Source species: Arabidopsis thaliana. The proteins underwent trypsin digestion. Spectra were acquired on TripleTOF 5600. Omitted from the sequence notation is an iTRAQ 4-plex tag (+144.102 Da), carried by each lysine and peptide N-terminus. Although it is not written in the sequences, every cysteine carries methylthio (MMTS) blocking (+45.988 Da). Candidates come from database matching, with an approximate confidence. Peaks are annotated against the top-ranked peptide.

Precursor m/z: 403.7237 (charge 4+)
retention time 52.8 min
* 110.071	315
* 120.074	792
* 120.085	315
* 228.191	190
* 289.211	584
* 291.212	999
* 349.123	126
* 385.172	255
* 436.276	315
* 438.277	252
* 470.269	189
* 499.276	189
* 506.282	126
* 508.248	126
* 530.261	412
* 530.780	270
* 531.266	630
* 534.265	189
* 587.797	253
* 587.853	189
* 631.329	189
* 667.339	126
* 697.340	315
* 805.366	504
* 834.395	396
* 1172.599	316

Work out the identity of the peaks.
Imm-H: 110.07
y1: 291.21
y2: 438.28
b3-CH4SO: 470.27
a3: 506.28
b7++: 531.27
b3: 534.27
b8++: 587.80
b4: 697.34
b5: 834.40

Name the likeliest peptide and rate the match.
LM[Oxidation]EYHLNIFK
How sure: near certain

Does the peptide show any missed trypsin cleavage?
No.

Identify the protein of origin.
Fatty acid amide hydrolase (FAAH, Q7XJJ7), residues 494 to 503 (not unique: other genes encoding it, 4).